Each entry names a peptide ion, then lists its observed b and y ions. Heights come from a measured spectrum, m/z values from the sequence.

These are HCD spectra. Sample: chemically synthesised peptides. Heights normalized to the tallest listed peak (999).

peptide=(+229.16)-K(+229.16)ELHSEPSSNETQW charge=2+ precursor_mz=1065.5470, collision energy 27
[333.156, 60] y(2)
[587.428, 40] b(1)
[640.374, 30] b(7) 2+
[683.890, 40] b(8) 2+
[716.471, 110] b(2)
[727.406, 30] b(9) 2+
[764.321, 30] y(6)
[784.428, 170] b(10) 2+
[829.555, 100] b(3)
[848.949, 539] b(11) 2+
[899.473, 420] b(12) 2+
[948.406, 430] y(8)
[963.502, 999] b(13) 2+
[966.614, 200] b(4)
[1053.646, 110] b(5)
[1077.448, 50] y(9)
[1182.688, 490] b(6)
[1301.539, 60] y(11)
[1453.805, 40] b(9)

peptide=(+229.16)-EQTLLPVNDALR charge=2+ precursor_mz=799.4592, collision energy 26
[175.119, 240] y(1)
[288.203, 20] y(2)
[359.240, 559] y(3)
[474.267, 30] y(4)
[487.271, 180] b(2)
[588.319, 180] b(3)
[701.403, 380] b(4)
[784.431, 679] y(7)
[814.487, 999] b(5)
[897.515, 250] y(8)
[1010.608, 220] b(7)
[1111.647, 160] y(10)
[1124.651, 30] b(8)
[1239.706, 549] y(11)
[1310.715, 70] b(10)
[1423.799, 110] b(11)

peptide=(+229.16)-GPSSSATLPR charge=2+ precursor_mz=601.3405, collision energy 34
[175.119, 979] y(1)
[272.172, 693] y(2)
[287.192, 999] b(1)
[384.244, 41] b(2)
[385.256, 122] y(3)
[409.722, 41] y(8) 2+
[458.248, 102] y(9) 2+
[471.276, 184] b(3)
[486.303, 82] y(4)
[557.341, 102] y(5)
[558.308, 184] b(4)
[644.373, 163] y(6)
[645.341, 204] b(5)
[716.378, 285] b(6)
[731.405, 163] y(7)
[817.425, 652] b(7)
[818.437, 245] y(8)
[915.489, 449] y(9)
[930.509, 693] b(8)
[1027.562, 102] b(9)

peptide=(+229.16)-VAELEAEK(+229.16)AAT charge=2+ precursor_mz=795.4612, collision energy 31
[329.239, 929] b(1)
[400.276, 420] b(2)
[529.318, 729] b(3)
[619.398, 350] y(4)
[642.402, 300] b(4)
[664.895, 799] b(8) 2+
[700.414, 939] b(9) 2+
[735.932, 999] b(10) 2+
[748.440, 130] y(5)
[771.445, 350] b(5)
[819.477, 250] y(6)
[842.482, 130] b(6)
[948.520, 150] y(7)
[971.525, 170] b(7)
[1061.604, 190] y(8)
[1190.647, 120] y(9)
[1261.684, 330] y(10)

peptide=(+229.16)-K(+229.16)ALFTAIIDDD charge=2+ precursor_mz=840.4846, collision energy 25
[249.072, 40] y(2)
[364.099, 50] y(3)
[477.183, 90] y(4)
[510.336, 120] b(5) 2+
[545.855, 509] b(6) 2+
[587.428, 20] b(1)
[590.267, 40] y(5)
[602.397, 999] b(7) 2+
[658.465, 20] b(2)
[658.939, 699] b(8) 2+
[661.304, 20] y(6)
[716.452, 669] b(9) 2+
[771.549, 50] b(3)
[773.966, 529] b(10) 2+
[909.420, 20] y(8)
[918.618, 40] b(4)
[1019.665, 30] b(5)
[1090.703, 60] b(6)
[1203.786, 80] b(7)
[1316.871, 10] b(8)

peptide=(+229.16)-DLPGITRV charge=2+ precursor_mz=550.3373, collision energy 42
[118.086, 49] y(1)
[274.187, 62] y(2)
[345.197, 999] b(1)
[375.235, 37] y(3)
[458.281, 592] b(2)
[491.798, 111] b(7) 2+
[545.341, 62] y(5)
[555.334, 49] b(3)
[612.355, 913] b(4)
[642.393, 271] y(6)
[725.440, 308] b(5)
[755.477, 617] y(7)
[826.487, 99] b(6)

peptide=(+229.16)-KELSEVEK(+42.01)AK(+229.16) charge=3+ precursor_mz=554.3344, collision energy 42
[309.213, 40] y(3) 2+
[344.216, 40] b(4) 2+
[376.276, 999] y(1)
[447.313, 919] y(2)
[487.308, 470] b(2)
[600.392, 180] b(3)
[617.418, 290] y(3)
[687.424, 160] b(4)
[746.461, 220] y(4)
[816.466, 280] b(5)
[845.529, 40] y(5)
[915.535, 50] b(6)
[1044.578, 50] b(7)
[1061.604, 110] y(7)

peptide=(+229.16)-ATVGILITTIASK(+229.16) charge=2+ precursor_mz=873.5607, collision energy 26
[301.207, 390] b(1)
[376.276, 999] y(1)
[402.255, 280] b(2)
[463.308, 529] y(2)
[501.323, 699] b(3)
[534.345, 699] y(3)
[558.345, 290] b(4)
[647.429, 350] y(4)
[671.429, 759] b(5)
[748.477, 390] y(5)
[784.513, 939] b(6)
[849.524, 859] y(6)
[897.597, 799] b(7)
[962.608, 659] y(7)
[998.645, 480] b(8)
[1075.692, 709] y(8)
[1099.692, 230] b(9)
[1245.798, 619] y(10)
[1370.846, 260] b(12)

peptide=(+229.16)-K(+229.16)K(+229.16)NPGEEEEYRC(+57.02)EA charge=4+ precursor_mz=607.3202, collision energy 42
[294.218, 180] b(1) 2+
[315.567, 270] b(2) 3+
[353.581, 999] b(3) 3+
[379.128, 180] y(3)
[385.932, 170] b(4) 3+
[404.939, 699] b(5) 3+
[414.171, 80] y(6) 2+
[447.953, 799] b(6) 3+
[472.847, 130] b(2) 2+
[490.968, 619] b(7) 3+
[529.868, 829] b(3) 2+
[533.982, 649] b(8) 3+
[535.229, 170] y(4)
[543.214, 30] y(8) 2+
[576.996, 619] b(9) 3+
[587.428, 130] b(1)
[606.905, 170] b(5) 2+
[631.350, 140] b(10) 3+
[671.427, 320] b(6) 2+
[684.772, 40] y(11) 2+
[698.293, 879] y(5)
[735.948, 220] b(7) 2+
[800.469, 190] b(8) 2+
[827.335, 390] y(6)
[864.990, 210] b(9) 2+
[956.378, 310] y(7)
[1058.729, 40] b(3)
[1085.420, 280] y(8)
[1214.463, 130] y(9)
[1271.484, 120] y(10)
[1368.537, 210] y(11)
[1482.580, 30] y(12)

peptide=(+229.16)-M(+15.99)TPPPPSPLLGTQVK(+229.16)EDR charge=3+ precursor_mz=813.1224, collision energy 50
[175.119, 420] y(1)
[290.146, 160] y(2)
[377.206, 340] b(1)
[419.188, 40] y(3)
[478.253, 999] b(2)
[637.867, 40] y(9) 2+
[742.935, 60] y(11) 2+
[776.446, 40] y(4)
[786.451, 30] y(12) 2+
[834.978, 20] y(13) 2+
[875.515, 40] y(5)
[953.496, 20] b(7)
[1003.573, 30] y(6)
[1104.621, 20] y(7)
[1161.642, 140] y(8)
[1274.727, 70] y(9)
[1387.811, 20] y(10)
[1484.863, 50] y(11)
[1571.895, 30] y(12)
[1668.948, 50] y(13)

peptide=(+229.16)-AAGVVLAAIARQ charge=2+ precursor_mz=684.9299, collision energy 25
[147.076, 100] y(1)
[301.207, 360] b(1)
[303.178, 60] y(2)
[372.244, 260] b(2)
[374.215, 70] y(3)
[429.266, 70] b(3)
[487.299, 30] y(4)
[528.334, 230] b(4)
[558.336, 70] y(5)
[611.895, 999] b(11) 2+
[627.403, 190] b(5)
[629.373, 130] y(6)
[740.487, 130] b(6)
[742.457, 130] y(7)
[811.524, 100] b(7)
[841.525, 130] y(8)
[882.561, 80] b(8)
[940.594, 40] y(9)
[995.645, 60] b(9)
[997.615, 140] y(10)
[1066.682, 30] b(10)
[1068.652, 180] y(11)